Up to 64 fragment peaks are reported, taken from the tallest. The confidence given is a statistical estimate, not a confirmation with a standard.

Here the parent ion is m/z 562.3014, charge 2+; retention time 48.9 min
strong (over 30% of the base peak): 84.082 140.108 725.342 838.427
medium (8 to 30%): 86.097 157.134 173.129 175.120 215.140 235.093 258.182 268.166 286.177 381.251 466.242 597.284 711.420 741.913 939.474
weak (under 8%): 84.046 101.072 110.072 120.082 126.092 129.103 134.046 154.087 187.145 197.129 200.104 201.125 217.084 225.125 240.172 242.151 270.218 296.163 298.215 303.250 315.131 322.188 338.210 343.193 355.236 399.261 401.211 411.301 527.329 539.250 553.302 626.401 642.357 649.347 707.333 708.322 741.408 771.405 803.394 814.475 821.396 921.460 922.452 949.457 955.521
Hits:
  K(+56.03)TIQMGSFR: fairly high, 90%
Monoisotopic mass: 1122.5856 Da | Matched intensity: 51% | Backbone bonds with an ion: 7 of 8 | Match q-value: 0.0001 | Source protein: Protein canopy homolog 2 (CNPY2, Q9Y2B0) | Location: 49-57 | Neutral mass: 1122.588 Da
Annotation: {"175.120": "y1 +R", "322.188": "y2 +F", "466.242": "y4 +GS", "597.284": "y5 +M", "725.342": "y6 +Q", "838.427": "y7 +I", "939.474": "y8 +T", "286.177": "b2 +K(+56.03)T", "399.261": "b3 +I", "707.333": "y6-H2O", "708.322": "y6-NH3", "821.396": "y7-NH3", "921.460": "y8-H2O", "922.452": "y8-NH3", "268.166": "b2-H2O", "381.251": "b3-H2O", "157.134": "a1", "258.182": "a2", "553.302": "precursor-H2O 2+", "187.145": "internal TI-CO", "197.129": "internal TI-H2O", "215.140": "internal TI", "242.151": "internal IQ", "84.046": "imm(Q-NH3)", "86.097": "imm(L/I)", "101.072": "imm(Q)", "120.082": "imm(F)"}

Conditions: Sample organism: Homo sapiens. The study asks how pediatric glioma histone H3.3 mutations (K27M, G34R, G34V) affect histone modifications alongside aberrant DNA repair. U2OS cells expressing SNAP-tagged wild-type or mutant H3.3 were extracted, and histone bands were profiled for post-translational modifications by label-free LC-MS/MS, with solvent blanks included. Cleavage enzyme: trypsin. The instrument was Q Exactive HF, and the fragmentation method was HCD.